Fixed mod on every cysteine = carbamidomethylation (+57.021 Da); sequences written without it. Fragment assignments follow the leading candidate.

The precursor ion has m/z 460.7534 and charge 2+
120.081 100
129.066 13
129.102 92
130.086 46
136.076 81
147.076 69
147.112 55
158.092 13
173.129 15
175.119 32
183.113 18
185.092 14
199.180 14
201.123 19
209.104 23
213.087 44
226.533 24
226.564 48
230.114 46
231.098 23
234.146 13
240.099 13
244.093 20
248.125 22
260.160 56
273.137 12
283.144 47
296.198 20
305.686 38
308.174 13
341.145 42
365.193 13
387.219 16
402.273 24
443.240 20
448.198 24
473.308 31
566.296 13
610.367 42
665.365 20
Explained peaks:
- 147.112: y(1) +K
- 402.273: y(4) +VGV
- 473.308: y(5) +A
- 610.367: y(6) +H
- 305.686: y(6)++
- 387.219: y(7)++ +Y
- 448.198: b(3) +FYH
- 129.102: y(1)-H2O
- 130.086: y(1)-NH3
- 283.144: a(2)
- 308.174: internal HAV
- 365.193: internal HAVG
- 120.081: imm(F)
- 136.076: imm(Y)
Putative peptide: FYHAVGVK
P(correct): 0.99
Other candidates: none found
Calculated monoisotopic mass: 919.4916 Da | Precursor error: +0.7 ppm | Share of listed intensity explained: 48% | Bond coverage: 5 of 7 | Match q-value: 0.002 | Organism: Fervidobacterium changbaicum | Measured neutral mass: 919.492 Da | Residues the ladder does not order: V5-V7

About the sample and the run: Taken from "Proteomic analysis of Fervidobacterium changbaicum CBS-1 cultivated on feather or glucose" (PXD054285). This sample is of Fervidobacterium changbaicum origin. Comparative shotgun proteomics of the thermophilic bacterium Fervidobacterium changbaicum CBS-1 grown anaerobically on chicken feather or glucose as sole carbon source. Cellular proteome and exoproteome were analysed to find enzymes involved in feather keratin degradation. Sample details: strain: CBS-1; genome: CP026721. Digestion protease: trypsin. Recorded on Orbitrap Exploris 480.